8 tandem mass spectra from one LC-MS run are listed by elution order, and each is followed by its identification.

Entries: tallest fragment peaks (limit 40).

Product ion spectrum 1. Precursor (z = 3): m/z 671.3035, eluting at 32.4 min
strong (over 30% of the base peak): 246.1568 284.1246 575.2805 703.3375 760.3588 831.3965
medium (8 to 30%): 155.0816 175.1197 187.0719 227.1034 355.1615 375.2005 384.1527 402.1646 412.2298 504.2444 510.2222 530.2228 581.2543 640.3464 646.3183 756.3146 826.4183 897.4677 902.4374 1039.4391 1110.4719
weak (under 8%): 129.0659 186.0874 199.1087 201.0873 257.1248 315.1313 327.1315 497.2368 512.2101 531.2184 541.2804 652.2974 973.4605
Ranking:
- GASGEQPEPGEAAAGGAAEEAR (near certain)
Organism: Homo sapiens
Peak assignments: y1 = 175.1197, y2 = 246.1568, y3 = 375.2005, y4 = 504.2444, y5 = 575.2805, y6 = 646.3183, y7 = 703.3375, y8 = 760.3588, y9 = 831.3965, y10 = 902.4374, y11 = 973.4605, y21^3 = 652.2974, b2 = 129.0659, b5 = 402.1646, b6 = 530.2228, b8 = 756.3146, b11 = 1039.4391, b12 = 1110.4719, b5-H2O = 384.1527, b6-H2O = 512.2101, int(PG) = 155.0816, int(AGG) = 186.0874, int(GE) = 187.0719, int(PE-CO) = 199.1087, int(EA) = 201.0873, int(PE) = 227.1034, int(AAGG) = 257.1248, int(EPG) = 284.1246, int(GEQ) = 315.1313, int(EQP) = 355.1615, int(PGEAAA) = 497.2368, int(PEPGE) = 510.2222, int(PEPGEA) = 581.2543

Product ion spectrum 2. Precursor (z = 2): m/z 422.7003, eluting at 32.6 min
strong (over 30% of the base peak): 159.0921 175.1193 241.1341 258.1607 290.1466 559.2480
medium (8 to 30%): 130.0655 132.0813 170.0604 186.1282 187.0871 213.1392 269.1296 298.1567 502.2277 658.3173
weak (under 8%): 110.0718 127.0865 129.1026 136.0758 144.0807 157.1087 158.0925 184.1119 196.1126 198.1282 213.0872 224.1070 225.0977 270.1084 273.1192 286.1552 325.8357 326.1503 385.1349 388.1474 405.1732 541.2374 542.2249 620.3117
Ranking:
- WVGPDDR (near certain)
Organism: Homo sapiens
Peak assignments: y1 = 175.1193, y2 = 290.1466, y3 = 405.1732, y4 = 502.2277, y5 = 559.2480, y6 = 658.3173, b2 = 286.1552, y1-H2O = 157.1087, y1-NH3 = 158.0925, y2-NH3 = 273.1192, y3-NH3 = 388.1474, y5-H2O = 541.2374, y5-NH3 = 542.2249, a2 = 258.1607, int(PD) = 213.0872, int(GPD) = 270.1084, int(GPDD) = 385.1349, imm W = 159.0921

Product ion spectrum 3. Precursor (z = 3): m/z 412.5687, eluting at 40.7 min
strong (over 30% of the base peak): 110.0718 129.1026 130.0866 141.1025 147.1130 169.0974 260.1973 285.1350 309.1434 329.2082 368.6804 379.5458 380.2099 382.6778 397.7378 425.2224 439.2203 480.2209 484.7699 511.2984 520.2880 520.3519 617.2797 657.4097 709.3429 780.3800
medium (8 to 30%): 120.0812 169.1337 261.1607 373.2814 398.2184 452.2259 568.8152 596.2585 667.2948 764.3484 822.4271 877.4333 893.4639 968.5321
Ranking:
- VPASSHHFLLK (near certain)
Organism: Homo sapiens
Peak assignments: y1 = 147.1130, y2 = 260.1973, y3 = 373.2814, y4 = 520.3519, y5 = 657.4097, y5^2 = 329.2082, y6^2 = 397.7378, y8 = 968.5321, y8^2 = 484.7699, y9^2 = 520.2880, y10^2 = 568.8152, y10^3 = 379.5458, y1-H2O = 129.1026, y1-NH3 = 130.0866, a2 = 169.1337, int(PA-CO) = 141.1025, int(PA) = 169.0974, int(FL) = 261.1607, int(HF) = 285.1350, int(HFL) = 398.2184, int(PASSH) = 480.2209, int(PASSHH) = 617.2797, imm H = 110.0718, imm F = 120.0812

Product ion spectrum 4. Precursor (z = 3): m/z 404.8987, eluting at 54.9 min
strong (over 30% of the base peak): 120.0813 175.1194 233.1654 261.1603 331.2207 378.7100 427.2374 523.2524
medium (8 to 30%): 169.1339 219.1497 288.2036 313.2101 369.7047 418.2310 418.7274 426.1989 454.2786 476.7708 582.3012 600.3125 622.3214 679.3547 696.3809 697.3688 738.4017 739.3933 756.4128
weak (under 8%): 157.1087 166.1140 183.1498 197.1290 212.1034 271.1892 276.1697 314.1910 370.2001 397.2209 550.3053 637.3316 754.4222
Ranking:
- LFVPPNVDRR (near certain)
Organism: Homo sapiens
Peak assignments: y1 = 175.1194, y2 = 331.2207, y2^2 = 166.1140, y6 = 756.4128, y6^2 = 378.7100, y7^2 = 427.2374, y8^2 = 476.7708, y9^2 = 550.3053, b2 = 261.1603, y1-H2O = 157.1087, y2-H2O = 313.2101, y2-NH3 = 314.1910, y6-H2O = 738.4017, y6-NH3 = 739.3933, y6-H2O^2 = 369.7047, y6-NH3^2 = 370.2001, y7-H2O^2 = 418.2310, y7-NH3^2 = 418.7274, a2 = 233.1654, int(VP-CO) = 169.1339, int(VP) = 197.1290, int(PN) = 212.1034, int(PNVD) = 426.1989, int(PPNVD) = 523.2524, int(PNVDR) = 582.3012, int(PPNVDR) = 679.3547, imm F = 120.0813

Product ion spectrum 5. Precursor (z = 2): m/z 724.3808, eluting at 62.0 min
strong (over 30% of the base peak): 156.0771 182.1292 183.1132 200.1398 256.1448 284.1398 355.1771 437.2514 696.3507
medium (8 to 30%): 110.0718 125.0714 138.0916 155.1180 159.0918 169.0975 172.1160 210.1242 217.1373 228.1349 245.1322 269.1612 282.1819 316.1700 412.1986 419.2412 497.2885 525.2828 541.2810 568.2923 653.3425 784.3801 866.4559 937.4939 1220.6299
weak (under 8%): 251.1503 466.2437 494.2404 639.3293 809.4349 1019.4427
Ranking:
- QVPWAGIGAMPALH (near certain)
Organism: Homo sapiens
Peak assignments: y1 = 156.0771, y2 = 269.1612, y4 = 437.2514, y5 = 568.2923, y7 = 696.3507, y9 = 866.4559, y10 = 937.4939, y12 = 1220.6299, b2 = 228.1349, b6 = 639.3293, b8 = 809.4349, y2-H2O = 251.1503, y4-H2O = 419.2412, b2-H2O = 210.1242, b4-NH3 = 494.2404, a2 = 200.1398, int(PA) = 169.0975, int(PW-CO) = 256.1448, int(PAL) = 282.1819, int(PW) = 284.1398, int(PWA) = 355.1771, int(PWAG) = 412.1986, int(PWAGI) = 525.2828, imm H = 110.0718, imm W = 159.0918

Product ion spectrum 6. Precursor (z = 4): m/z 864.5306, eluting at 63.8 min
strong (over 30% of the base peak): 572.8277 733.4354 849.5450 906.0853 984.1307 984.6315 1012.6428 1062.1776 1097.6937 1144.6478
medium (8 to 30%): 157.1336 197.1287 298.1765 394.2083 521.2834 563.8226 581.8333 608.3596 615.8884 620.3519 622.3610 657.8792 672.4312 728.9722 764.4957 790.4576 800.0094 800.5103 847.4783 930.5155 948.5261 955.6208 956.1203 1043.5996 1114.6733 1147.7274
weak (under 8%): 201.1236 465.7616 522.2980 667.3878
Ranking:
- ALQAHVLGGTLTVAVGGVLVAALLVFTVALLVRGR (near certain)
Organism: Homo sapiens
Peak assignments: y9 = 984.6315, y11^2 = 615.8884, y12^2 = 672.4312, y13^2 = 728.9722, y14^2 = 764.4957, y15^2 = 800.0094, y16^2 = 849.5450, y17^2 = 906.0853, y18^2 = 955.6208, y19^2 = 984.1307, y20^2 = 1012.6428, y21^2 = 1062.1776, y22^2 = 1097.6937, b5 = 521.2834, b6 = 620.3519, b7 = 733.4354, b8 = 790.4576, b9 = 847.4783, b10 = 948.5261, b12^2 = 581.8333, y10-NH3 = 1114.6733, b10-H2O = 930.5155, b10-H2O^2 = 465.7616, b11-H2O = 1043.5996, b12-H2O = 1144.6478, b12-H2O^2 = 572.8277, b13-H2O^2 = 622.3610, b14-H2O^2 = 657.8792, a2 = 157.1336, int(TV) = 201.1236, y15^2+i = 800.5103, y18^2+i = 956.1203

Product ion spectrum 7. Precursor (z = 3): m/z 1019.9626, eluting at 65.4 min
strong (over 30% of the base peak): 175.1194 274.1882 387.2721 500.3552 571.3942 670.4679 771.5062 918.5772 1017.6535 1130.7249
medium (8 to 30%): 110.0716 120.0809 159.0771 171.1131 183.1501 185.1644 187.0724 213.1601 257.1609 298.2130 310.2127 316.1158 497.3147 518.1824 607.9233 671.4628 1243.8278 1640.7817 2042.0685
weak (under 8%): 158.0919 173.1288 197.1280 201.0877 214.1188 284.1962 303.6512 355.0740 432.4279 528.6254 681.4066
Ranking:
- QAHVLGGTLTVAVGGVLVAALLVFTVALLVR (very likely)
Organism: Homo sapiens
Peak assignments: y1 = 175.1194, y2 = 274.1882, y3 = 387.2721, y4 = 500.3552, y5 = 571.3942, y6 = 670.4679, y7 = 771.5062, y8 = 918.5772, y9 = 1017.6535, y10 = 1130.7249, y11 = 1243.8278, y1-NH3 = 158.0919, y2-NH3 = 257.1609, int(GT) = 159.0771, int(LG) = 171.1131, int(VL-CO) = 185.1644, int(VL) = 213.1601, int(VGG) = 214.1188, int(LVA) = 284.1962, int(ALL) = 298.2130, imm H = 110.0716, imm F = 120.0809

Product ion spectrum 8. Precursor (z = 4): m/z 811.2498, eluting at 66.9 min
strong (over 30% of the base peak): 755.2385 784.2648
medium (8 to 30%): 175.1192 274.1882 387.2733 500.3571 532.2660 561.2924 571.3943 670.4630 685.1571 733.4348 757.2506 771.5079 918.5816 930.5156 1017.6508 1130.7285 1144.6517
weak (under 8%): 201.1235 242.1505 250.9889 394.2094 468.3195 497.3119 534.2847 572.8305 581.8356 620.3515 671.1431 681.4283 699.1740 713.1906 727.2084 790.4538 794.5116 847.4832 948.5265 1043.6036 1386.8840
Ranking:
- ALQAHVLGGTLTVAVGGVLVAALLVFTVALLVR (near certain)
Organism: Homo sapiens
Peak assignments: y1 = 175.1192, y2 = 274.1882, y3 = 387.2733, y4 = 500.3571, y5 = 571.3943, y6 = 670.4630, y7 = 771.5079, y8 = 918.5816, y9 = 1017.6508, y10 = 1130.7285, b6 = 620.3515, b7 = 733.4348, b8 = 790.4538, b9 = 847.4832, b10 = 948.5265, b12^2 = 581.8356, b10-H2O = 930.5156, b11-H2O = 1043.6036, b12-H2O = 1144.6517, b12-H2O^2 = 572.8305, int(TV) = 201.1235, int(LQ) = 242.1505

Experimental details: Species sampled: Homo sapiens. The spectra were recorded with HCD fragmentation.